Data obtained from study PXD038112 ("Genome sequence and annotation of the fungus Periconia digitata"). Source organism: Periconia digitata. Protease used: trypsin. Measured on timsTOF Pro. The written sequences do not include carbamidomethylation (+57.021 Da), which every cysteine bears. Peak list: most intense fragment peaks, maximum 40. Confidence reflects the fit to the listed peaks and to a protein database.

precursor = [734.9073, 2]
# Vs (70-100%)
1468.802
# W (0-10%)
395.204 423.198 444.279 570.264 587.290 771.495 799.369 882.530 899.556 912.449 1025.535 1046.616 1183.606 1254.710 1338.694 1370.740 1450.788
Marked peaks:
y4 444.279
y7 +TIL 771.495
y8 +Q 899.556
y9 +F 1046.616
y11 +AH 1254.710
b4 423.198
b5 +F 570.264
b7 +QT 799.369
b8 +I 912.449
b9 +L 1025.535
y8-NH3 882.530
a4 395.204
p 1468.802
Best match: VDAHFQTILPSIK
Chance of being right: 99%
Modified residues: none; Calculated monoisotopic mass: 1467.8086 Da; Precursor error: -5.8 ppm; Bond coverage: 7 of 12; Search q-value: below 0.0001; Taxon: Periconia digitata; Precursor neutral mass: 1467.800 Da; Stretches of unproven order: V1-D2, A3-H4, P10-K13